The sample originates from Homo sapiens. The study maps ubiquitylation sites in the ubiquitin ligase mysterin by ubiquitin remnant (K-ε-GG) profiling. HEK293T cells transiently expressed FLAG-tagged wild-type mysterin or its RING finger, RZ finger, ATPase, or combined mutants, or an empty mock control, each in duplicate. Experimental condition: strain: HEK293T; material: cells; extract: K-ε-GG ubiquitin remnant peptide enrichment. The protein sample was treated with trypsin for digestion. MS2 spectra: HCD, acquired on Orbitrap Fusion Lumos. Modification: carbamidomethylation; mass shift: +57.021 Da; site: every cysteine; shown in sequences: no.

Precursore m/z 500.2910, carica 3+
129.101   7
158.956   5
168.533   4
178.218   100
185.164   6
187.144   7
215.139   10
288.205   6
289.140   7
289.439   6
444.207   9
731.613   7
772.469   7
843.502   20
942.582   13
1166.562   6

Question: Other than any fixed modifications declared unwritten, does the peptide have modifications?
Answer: Yes, it bears a diglycine remnant of ubiquitin on K9.

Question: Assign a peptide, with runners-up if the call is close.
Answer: LTDNLVALK(+114.04)EIR
ID confidence: 0.99

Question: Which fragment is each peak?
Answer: a2 at 187.144, b2 at 215.139, y2 at 288.205, b4 at 444.207, y5 at 772.469, y6 at 843.502, y7 at 942.582

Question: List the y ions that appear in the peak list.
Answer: y2, y5, y6 and y7.